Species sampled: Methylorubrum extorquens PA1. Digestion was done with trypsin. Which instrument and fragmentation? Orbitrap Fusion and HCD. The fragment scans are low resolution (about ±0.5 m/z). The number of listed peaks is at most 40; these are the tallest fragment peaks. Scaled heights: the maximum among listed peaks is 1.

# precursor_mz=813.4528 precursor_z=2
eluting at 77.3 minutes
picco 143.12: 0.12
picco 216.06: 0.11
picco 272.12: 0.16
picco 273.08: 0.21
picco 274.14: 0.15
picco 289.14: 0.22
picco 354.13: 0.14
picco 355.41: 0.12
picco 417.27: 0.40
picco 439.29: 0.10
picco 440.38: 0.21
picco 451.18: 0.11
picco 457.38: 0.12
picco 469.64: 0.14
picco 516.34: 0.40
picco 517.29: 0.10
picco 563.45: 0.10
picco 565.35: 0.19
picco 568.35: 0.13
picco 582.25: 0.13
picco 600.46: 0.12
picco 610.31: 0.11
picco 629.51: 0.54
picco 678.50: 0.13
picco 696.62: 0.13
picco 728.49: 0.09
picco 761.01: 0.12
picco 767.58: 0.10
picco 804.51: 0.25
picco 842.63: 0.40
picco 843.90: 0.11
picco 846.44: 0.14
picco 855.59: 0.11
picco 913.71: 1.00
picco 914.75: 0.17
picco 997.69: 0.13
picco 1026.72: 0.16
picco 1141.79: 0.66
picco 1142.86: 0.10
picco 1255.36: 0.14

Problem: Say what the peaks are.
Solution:
y3 +QNR: 417.27
y4 +V: 516.34
y5 +L: 629.51
y6 +V: 728.49
y7 +N: 842.63
y8 +A: 913.71
y9 +I: 1026.72
y10 +D: 1141.79
b6: 600.46
b10: 997.69
b4-17: 355.41
b8-17: 767.58
a5 or y8^2: 457.38
parent-18^2: 804.51
y4 M+1: 517.29
y8 M+1: 914.75
y10 M+1: 1142.86

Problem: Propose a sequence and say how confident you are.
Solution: VGTNLDIANVLVQNR
Conf.: 99%

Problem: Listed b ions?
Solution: b6 and b10.

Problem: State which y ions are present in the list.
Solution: y3, y4, y5, y6, y7, y8, y9 and y10.

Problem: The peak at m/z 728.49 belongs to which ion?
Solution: Ion: y6. m/z: 728.49. Corresponds to the last 6 residues (VLVQNR), charge 1+.

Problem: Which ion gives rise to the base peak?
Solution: The ion at m/z 913.71 is y8, corresponding to the last 8 residues (ANVLVQNR), charge 1+.